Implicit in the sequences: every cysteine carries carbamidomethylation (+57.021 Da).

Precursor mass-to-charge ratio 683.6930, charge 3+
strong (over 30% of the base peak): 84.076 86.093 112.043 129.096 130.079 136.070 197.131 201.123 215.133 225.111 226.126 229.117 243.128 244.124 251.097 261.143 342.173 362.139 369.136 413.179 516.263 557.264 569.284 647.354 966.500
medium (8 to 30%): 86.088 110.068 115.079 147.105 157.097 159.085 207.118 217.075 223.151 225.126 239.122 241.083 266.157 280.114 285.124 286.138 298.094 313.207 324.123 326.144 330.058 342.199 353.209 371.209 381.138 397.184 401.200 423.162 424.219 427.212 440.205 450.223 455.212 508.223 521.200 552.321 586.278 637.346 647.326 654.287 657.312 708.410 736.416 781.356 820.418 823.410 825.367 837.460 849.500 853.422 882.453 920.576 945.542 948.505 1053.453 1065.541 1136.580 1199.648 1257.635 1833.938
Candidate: ELVVVGGGDSAVEEGVYLTR
P(correct): 90%
Formula: C89H145N23O32
Calculated monoisotopic mass: 2048.0426 Da
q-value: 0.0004
Protein's organism: Bacillus subtilis
Precursor neutral mass: 2048.057 Da
Order not fixed by the main ion series: E1-V3, V4-S10, G15-V16, Y17-R20
Fragment annotation:
* 225.13 = b(2)-H2O
* 342.20 = b(3)
* 552.32 = y(4)
* 708.41 = y(6)
* 820.42 = y(7)-NH3
* 837.46 = y(7)
* 948.51 = y(8)-H2O
* 966.50 = y(8)
* 1065.54 = y(9)
* 1136.58 = y(10)

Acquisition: The sample under study is from Bacillus subtilis. Conditions of this sample: extract: phosphopeptide enrichment. Digested with trypsin. Acquisition was done on TripleTOF 5600.